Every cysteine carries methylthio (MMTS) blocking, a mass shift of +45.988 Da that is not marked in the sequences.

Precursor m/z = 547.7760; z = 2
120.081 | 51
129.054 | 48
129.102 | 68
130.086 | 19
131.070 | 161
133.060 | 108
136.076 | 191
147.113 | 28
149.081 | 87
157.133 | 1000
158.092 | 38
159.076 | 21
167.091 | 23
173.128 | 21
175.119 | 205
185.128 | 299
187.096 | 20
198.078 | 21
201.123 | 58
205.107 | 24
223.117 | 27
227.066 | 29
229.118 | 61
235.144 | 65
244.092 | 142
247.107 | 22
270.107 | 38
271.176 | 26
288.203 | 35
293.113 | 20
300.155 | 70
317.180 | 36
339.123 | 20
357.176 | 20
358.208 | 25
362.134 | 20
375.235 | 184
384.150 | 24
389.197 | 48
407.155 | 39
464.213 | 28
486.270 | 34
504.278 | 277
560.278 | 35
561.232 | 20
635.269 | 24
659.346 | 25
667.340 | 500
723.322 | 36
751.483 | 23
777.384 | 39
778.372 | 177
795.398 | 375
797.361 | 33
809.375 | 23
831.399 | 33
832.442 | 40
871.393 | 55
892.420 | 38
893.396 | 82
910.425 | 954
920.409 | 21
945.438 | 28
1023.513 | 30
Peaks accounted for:
ion	m/z
y1	175.119
y2	288.203
y3	375.235
y4	504.278
y5	667.340
y6	795.398
y7	910.425
y8	1023.513
b2	185.128
b3	300.155
y1-NH3	158.092
y2-NH3	271.176
y3-NH3	358.208
y4-H2O	486.270
y6-H2O	777.384
y6-NH3	778.372
y6-H2O(2+)	389.197
y7-H2O	892.420
y7-NH3	893.396
a2	157.133
SL-CO internal	173.128
SL internal	201.123
LD internal	229.118
DQ internal	244.092
YE internal	293.113
LDQ internal	357.176
DQY internal	407.155
immonium Y	136.076
ID: ALDQYESLR - 99%
Chemical formula: C47H75N13O17
Monoisotopic mass: 1093.5404 Da
Precursor mass error: -2.7 ppm
Intensity explained: 78%
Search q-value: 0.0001
Species: Marchantia polymorpha
Neutral mass: 1093.537 Da

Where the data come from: The sample analysed here came from Marchantia polymorpha. enzyme=trypsin. The mass spectrometer used was Orbitrap Exploris 480, with HCD as the fragmentation method.